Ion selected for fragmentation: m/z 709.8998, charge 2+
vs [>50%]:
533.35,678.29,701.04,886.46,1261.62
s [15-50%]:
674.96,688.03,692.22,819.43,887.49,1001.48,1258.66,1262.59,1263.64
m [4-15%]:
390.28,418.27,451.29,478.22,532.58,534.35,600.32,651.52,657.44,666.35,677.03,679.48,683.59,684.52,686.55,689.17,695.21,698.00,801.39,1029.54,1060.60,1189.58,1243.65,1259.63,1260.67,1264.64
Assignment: [+304.2071]-LDGQTPISQR [99%]
Modified residues: a TMTpro tag on the N-terminus | Chemical formula: C54[13C]7H104N16[15N]2O20 | Precursor mass error: +0.0 ppm | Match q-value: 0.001 | Measured neutral mass: 1417.785 Da | Order taken from the database: G3-T5, P6-I7, S8-R10
Peak assignments: y_5 at 600.32, y_8 at 886.46, y_9 at 1001.48, b_1 at 418.27, b_2 at 533.35, b_5 at 819.43, b_7 at 1029.54, b_5-H2O at 801.39, a_1 or y_3 at 390.28, p-H2O 2+ at 701.04, b_2 13C at 534.35, y_8 13C at 887.49

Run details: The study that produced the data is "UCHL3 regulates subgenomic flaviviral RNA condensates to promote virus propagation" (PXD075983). Sample organism: Homo sapiens. Experimental condition: strain: HEK293; material: streptavidin pulldown of cell lysate; extract: biotinylated proteins (BASU proximity labelling, streptavidin enrichment); mixed conditions: ZIKV sfRNA-BoxB or control RNA motif, Zika virus or mock infection. Digestion of the proteins employed trypsin. The instrument in this experiment was Q Exactive HF; ions were fragmented by CID. Expect fragment mass errors of up to 0.5 m/z.